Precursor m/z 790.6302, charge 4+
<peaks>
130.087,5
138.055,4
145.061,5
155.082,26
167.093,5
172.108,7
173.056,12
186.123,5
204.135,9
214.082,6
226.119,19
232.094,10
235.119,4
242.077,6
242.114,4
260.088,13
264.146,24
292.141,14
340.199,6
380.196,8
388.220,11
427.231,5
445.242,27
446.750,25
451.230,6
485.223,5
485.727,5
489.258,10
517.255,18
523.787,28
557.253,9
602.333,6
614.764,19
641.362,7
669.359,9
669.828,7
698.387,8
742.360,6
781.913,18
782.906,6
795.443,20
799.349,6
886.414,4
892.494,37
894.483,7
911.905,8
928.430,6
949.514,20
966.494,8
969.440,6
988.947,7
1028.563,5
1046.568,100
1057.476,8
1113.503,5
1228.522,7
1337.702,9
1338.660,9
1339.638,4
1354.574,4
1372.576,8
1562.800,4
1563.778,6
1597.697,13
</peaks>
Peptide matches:
  DGSPGGKGDRGEN[Deamidated]GSPGAPGAPGHPGPPGPVGPSGK (confidence 0.98)
PTMs: deamidation on N13
Mass error: +4.8 ppm
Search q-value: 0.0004
Protein: Collagen alpha-1(III) chain (Col3a1, P08121)
Protein positions: 1024-1059
Taxon: Mus musculus
Ions assigned:
m/z 204.135: y2 +GK
m/z 388.220: y4 +PS
m/z 445.242: y5 +G
m/z 641.362: y7 +PV
m/z 698.387: y8 +G
m/z 795.443: y9 +P
m/z 892.494: y10 +P
m/z 446.750: y10^2
m/z 949.514: y11 +G
m/z 1046.568: y12 +P
m/z 523.787: y12^2
m/z 1337.702: y15 +PGH
m/z 669.359: y15^2
m/z 489.258: y17^3 +GA
m/z 1562.800: y18 +P
m/z 781.913: y18^2
m/z 966.494: y23^2
m/z 173.056: b2 +DG
m/z 260.088: b3 +S
m/z 1113.503: b12
m/z 557.253: b12^2
m/z 1228.522: b13 +N[Deamidated]
m/z 614.764: b13^2
m/z 1372.576: b15 +GS
m/z 1597.697: b18 +PGA
m/z 799.349: b18^2
m/z 911.905: b21^2 +PGA
m/z 988.947: b23^2 +PG
m/z 1057.476: b24^2 +H
m/z 130.087: y1-NH3
m/z 186.123: y2-H2O
m/z 427.231: y5-H2O
m/z 264.146: y6-NH3^2
m/z 1028.563: y12-H2O
m/z 242.077: b3-H2O
m/z 1354.574: b15-H2O
m/z 145.061: a2
m/z 232.094: a3
m/z 155.082: int PG
m/z 226.119: int PGA
m/z 235.119: int HP
m/z 242.114: int GSP
m/z 292.141: int PGH
m/z 340.199: int PGGK
m/z 380.196: int PGAPG
m/z 451.230: int PGAPGA
m/z 517.255: int PGAPGH

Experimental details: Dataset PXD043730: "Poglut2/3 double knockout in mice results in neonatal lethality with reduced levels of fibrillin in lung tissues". Sample: Mus musculus. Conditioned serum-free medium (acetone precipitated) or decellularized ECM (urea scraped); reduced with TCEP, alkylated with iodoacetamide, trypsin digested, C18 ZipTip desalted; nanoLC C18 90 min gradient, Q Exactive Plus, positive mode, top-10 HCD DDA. The proteins had been digested by trypsin. Spectra were acquired by HCD fragmentation.